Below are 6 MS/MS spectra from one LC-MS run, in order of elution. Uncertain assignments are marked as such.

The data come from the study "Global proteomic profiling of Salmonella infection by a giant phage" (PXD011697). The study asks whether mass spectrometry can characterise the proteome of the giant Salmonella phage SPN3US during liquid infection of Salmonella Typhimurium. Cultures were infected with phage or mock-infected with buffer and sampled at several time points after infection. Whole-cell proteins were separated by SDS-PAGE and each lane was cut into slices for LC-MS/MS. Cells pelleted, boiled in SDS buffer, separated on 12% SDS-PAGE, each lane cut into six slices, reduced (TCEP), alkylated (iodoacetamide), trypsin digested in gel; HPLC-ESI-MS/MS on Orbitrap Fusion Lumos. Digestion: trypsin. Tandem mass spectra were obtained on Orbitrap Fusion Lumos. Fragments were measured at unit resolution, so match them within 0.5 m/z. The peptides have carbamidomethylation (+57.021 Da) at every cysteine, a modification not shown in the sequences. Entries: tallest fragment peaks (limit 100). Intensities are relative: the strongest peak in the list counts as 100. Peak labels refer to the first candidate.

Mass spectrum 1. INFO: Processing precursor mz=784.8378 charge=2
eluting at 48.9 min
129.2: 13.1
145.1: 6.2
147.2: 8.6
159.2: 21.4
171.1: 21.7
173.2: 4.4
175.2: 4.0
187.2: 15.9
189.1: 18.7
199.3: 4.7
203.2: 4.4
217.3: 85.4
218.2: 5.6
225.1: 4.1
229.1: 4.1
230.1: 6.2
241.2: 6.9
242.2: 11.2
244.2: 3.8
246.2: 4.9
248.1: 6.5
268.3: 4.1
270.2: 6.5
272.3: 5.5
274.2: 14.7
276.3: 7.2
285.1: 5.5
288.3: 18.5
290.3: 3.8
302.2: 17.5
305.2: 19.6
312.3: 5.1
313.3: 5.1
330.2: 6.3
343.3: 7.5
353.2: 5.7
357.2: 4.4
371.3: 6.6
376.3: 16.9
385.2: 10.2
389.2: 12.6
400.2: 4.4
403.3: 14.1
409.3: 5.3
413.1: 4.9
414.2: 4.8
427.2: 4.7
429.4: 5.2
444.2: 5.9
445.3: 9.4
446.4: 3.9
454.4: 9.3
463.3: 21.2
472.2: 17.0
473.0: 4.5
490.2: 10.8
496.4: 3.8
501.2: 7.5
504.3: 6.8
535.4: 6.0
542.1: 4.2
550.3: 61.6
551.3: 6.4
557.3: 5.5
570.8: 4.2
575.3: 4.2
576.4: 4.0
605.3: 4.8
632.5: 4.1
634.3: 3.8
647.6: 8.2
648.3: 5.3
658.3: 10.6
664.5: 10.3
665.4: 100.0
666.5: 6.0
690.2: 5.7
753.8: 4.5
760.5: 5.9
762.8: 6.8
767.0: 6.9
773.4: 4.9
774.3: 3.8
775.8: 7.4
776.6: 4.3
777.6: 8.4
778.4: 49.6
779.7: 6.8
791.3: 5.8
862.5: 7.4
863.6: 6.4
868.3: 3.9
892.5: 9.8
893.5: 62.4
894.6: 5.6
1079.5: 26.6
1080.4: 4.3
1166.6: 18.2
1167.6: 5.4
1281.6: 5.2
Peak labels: 129.2 [y1-18], 147.2 [y1], 159.2 [W immonium], 189.1 [a2], 217.3 [b2], 248.1 [y2], 270.2 [b3-18], 288.3 [b3 or y3-17], 305.2 [y3], 376.3 [y4], 385.2 [b4-18], 403.3 [b4], 445.3 [y5-18], 463.3 [y5], 472.2 [b5-18], 473.0 [b5-18 isotope], 490.2 [b5], 550.3 [y6], 551.3 [y6 isotope], 658.3 [b6-18], 665.4 [y7], 666.5 [y7 isotope], 760.5 [y8-18], 773.4 [b7-18], 778.4 [y8], 791.3 [b7], 893.5 [y9], 894.6 [y9 isotope], 1079.5 [y10], 1080.4 [y10 isotope], 1166.6 [y11], 1167.6 [y11 isotope], 1281.6 [y12]
Best match: TDADSWDIN(+0.98)SSAGTK (98%)
Precursor mass error: -1.8 ppm; Explained intensity: 61%; Bond coverage: 13 of 14; Order taken from the database: T1-D2

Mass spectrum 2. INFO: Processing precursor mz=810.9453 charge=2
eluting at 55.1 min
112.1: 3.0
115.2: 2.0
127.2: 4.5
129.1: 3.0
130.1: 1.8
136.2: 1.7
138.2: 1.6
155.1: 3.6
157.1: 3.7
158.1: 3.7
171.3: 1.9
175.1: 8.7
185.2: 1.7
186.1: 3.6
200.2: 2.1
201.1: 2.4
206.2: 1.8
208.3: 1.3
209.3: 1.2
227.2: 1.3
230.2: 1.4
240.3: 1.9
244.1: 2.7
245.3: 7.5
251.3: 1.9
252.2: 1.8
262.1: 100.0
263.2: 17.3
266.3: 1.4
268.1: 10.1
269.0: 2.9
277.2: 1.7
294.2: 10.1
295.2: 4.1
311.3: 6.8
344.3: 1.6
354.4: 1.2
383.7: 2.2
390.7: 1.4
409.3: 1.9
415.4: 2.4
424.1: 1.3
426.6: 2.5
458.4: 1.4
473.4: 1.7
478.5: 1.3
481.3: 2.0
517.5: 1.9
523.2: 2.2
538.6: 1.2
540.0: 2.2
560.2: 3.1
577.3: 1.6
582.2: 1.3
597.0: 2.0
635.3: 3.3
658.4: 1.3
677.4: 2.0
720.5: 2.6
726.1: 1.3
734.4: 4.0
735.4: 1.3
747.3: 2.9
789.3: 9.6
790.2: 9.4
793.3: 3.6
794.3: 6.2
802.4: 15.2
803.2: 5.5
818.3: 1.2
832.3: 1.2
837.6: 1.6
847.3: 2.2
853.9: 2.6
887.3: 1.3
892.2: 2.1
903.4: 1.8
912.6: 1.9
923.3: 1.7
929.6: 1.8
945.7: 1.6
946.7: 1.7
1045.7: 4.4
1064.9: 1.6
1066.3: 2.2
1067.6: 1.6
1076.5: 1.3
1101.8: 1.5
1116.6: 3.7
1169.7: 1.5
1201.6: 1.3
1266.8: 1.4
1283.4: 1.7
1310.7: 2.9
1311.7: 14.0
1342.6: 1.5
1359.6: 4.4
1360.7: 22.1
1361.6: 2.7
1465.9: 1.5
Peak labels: 127.2 [a1], 155.1 [b1], 157.1 [y1-18], 158.1 [y1-17], 175.1 [y1], 244.1 [y2-18], 245.3 [y2-17], 262.1 [y2], 294.2 [b2-17], 311.3 [b2], 560.2 [y5-17], 1310.7 [y11], 1359.6 [b11]
Best match: (+26.02)-KRPFYQVVVTDSR (75%); another sequence or form (25%)

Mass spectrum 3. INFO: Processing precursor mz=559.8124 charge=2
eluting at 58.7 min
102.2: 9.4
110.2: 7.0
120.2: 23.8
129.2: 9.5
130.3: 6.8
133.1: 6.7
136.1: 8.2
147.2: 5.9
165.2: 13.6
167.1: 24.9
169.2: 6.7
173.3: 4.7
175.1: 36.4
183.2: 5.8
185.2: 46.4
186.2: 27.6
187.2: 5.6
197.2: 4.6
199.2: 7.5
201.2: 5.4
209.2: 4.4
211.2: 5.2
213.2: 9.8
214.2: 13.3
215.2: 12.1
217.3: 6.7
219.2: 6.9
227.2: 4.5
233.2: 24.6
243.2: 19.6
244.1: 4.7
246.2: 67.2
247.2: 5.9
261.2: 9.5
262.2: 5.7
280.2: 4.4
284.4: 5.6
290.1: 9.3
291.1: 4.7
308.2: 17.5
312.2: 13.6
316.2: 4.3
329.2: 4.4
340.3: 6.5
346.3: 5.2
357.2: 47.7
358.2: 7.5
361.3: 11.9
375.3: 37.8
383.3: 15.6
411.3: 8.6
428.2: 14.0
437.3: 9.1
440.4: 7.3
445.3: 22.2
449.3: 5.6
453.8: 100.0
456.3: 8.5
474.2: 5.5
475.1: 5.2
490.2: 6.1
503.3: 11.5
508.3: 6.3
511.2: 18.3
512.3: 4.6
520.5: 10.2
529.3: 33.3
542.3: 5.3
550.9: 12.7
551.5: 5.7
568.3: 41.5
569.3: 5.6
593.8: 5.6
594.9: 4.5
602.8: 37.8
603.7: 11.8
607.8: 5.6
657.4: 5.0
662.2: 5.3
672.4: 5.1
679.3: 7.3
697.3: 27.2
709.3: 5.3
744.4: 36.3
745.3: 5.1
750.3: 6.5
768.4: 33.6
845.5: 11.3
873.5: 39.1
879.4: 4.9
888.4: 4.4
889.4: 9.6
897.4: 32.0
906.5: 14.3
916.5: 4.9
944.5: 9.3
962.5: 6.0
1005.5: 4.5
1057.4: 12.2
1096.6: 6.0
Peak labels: 175.1 [y1], 185.2 [a2], 213.2 [b2], 246.2 [y2], 357.2 [y3-18], 375.3 [y3], 453.8 [y8^2], 503.3 [y9^2], 550.9 [p-18^2], 679.3 [y6-17], 744.4 [b7], 745.3 [b7 isotope], 845.5 [a8], 873.5 [b8], 888.4 [y8-18], 889.4 [y8-17], 906.5 [y8], 916.5 [a9], 944.5 [b9], 1005.5 [y9]
Best match: LVPIIADEAR plus a sodium ion in place of a proton (+21.982 Da), site not determined (90%)

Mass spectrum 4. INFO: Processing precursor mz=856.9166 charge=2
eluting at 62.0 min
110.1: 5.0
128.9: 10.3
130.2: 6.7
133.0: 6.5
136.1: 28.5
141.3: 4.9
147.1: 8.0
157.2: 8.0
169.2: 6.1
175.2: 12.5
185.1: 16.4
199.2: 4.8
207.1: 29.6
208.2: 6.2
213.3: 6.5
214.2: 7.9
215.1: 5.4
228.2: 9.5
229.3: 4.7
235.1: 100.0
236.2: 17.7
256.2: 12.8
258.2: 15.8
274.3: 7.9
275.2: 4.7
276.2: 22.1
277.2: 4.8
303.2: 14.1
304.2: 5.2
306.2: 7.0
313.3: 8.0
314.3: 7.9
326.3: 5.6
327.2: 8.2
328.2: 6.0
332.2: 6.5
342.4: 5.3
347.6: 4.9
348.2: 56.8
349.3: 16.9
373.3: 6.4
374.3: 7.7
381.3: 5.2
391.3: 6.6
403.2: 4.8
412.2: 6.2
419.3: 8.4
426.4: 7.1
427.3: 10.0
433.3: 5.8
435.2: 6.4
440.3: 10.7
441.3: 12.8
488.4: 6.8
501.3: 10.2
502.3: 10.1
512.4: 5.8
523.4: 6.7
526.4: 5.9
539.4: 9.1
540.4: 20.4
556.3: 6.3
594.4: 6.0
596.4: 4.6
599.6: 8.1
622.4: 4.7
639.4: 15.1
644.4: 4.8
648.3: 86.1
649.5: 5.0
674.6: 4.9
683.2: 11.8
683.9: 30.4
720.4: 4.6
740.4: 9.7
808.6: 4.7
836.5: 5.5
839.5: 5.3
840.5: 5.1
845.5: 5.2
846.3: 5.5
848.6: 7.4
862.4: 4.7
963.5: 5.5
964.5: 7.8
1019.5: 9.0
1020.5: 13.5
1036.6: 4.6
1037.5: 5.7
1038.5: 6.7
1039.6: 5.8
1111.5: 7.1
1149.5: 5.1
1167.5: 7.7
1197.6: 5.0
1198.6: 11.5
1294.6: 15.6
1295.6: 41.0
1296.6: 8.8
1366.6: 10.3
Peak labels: 147.1 [y1], 207.1 [a2], 235.1 [b2], 258.2 [y2-18], 276.2 [y2], 348.2 [b3], 373.3 [y3-18], 374.3 [y3-17], 419.3 [b4], 599.6 [y9^2], 644.4 [y5], 648.3 [y10^2], 845.5 [y6-17], 862.4 [y6], 963.5 [y7], 1294.6 [y10]
Best match: YAIAPSFTW(+31.99)RPDEK (90%)
Precursor mass error: -1.1 ppm; Explained intensity: 35%; Bond coverage: 9 of 13; Order taken from the database: Y1-A2, S6-F7, R10-D12

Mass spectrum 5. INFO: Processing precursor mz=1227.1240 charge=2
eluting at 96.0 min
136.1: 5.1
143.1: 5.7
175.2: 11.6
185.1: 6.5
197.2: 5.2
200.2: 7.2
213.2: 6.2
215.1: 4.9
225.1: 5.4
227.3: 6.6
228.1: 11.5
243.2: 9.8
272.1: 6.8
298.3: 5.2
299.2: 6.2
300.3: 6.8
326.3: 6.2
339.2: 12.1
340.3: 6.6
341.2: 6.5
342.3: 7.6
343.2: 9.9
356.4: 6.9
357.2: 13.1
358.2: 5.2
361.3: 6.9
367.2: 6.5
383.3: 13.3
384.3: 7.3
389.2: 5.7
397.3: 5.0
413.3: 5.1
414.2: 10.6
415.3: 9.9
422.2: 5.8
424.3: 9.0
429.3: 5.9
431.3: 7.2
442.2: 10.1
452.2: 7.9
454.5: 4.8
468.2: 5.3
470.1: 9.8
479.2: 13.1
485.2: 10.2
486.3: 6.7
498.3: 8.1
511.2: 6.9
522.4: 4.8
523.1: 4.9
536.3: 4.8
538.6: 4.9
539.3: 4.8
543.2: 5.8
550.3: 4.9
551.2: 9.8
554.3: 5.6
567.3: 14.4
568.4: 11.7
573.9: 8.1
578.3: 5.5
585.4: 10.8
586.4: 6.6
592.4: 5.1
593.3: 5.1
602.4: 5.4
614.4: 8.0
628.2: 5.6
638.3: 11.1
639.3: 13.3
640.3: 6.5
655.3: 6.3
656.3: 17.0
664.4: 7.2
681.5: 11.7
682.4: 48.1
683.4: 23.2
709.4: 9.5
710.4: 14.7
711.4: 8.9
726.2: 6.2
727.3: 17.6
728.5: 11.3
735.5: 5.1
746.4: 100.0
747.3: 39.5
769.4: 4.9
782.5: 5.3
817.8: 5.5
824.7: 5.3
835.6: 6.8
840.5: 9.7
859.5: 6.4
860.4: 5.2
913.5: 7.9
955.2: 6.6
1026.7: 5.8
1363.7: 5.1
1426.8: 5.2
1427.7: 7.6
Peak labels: 200.2 [y2-18], 215.1 [a2], 225.1 [b2-18], 243.2 [b2], 339.2 [b3-18], 357.2 [b3], 422.2 [y4], 442.2 [a4], 452.2 [b4-18], 479.2 [y5], 567.3 [b5-18], 585.4 [b5], 592.4 [y6], 638.3 [b6-18], 639.3 [b6-17], 640.3 [b6-17 isotope], 656.3 [b6], 709.4 [b7-18], 710.4 [b7-17], 711.4 [b7-17 isotope], 727.3 [b7], 746.4 [y8], 747.3 [y8 isotope], 840.5 [b8], 859.5 [y9], 913.5 [y10-17], 1426.8 [y15]
Best match: ELNLDAAIDAPGLDNALPGLGGM(+15.99)AK picked at isotope +1 (99%)
Explained intensity: 41%; Bond coverage: 12 of 24; Order taken from the database: E1-L2, L4-D5, D9-A10, P11-A16, P18-G19, G22-K25

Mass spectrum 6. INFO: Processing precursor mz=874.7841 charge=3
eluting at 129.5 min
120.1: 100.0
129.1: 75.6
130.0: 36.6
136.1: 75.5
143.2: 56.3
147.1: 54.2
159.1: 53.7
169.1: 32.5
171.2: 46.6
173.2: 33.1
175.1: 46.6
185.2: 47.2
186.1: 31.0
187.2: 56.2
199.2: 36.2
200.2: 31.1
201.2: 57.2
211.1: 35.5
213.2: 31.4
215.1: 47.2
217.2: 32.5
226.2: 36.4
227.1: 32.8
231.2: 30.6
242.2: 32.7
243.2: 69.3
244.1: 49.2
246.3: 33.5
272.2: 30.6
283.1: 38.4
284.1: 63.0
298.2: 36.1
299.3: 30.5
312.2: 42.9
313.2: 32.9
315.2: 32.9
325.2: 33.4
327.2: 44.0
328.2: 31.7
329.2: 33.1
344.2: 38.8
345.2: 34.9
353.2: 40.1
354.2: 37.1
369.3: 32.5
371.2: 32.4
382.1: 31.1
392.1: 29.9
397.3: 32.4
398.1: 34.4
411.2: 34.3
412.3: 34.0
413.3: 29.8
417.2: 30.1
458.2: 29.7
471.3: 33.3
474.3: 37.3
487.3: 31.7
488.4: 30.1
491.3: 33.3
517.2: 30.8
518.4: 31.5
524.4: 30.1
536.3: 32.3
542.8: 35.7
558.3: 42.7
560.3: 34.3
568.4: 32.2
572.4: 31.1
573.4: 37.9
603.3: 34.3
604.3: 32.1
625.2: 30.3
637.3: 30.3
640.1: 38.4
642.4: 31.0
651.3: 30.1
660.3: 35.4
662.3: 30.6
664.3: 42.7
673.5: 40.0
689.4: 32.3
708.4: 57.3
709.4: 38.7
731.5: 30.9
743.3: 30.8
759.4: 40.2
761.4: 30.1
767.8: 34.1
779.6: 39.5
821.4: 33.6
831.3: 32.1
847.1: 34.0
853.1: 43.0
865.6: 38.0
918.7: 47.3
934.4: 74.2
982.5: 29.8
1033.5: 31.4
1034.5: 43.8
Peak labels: 120.1 [F immonium], 129.1 [y1-18], 136.1 [Y immonium], 147.1 [y1], 246.3 [y2], 603.3 [b5], 637.3 [y5], 660.3 [b6 or b12^2], 708.4 [y6], 759.4 [b7], 821.4 [y7], 934.4 [y8], 1033.5 [y9]
Best match: DKPVYGVANDMQGNVVLLAFDEVK picked at isotope +1 (95%)
Explained intensity: 17%; Bond coverage: 9 of 23; Order taken from the database: D1-Y5, G6-V7, A8-V15, F20-E22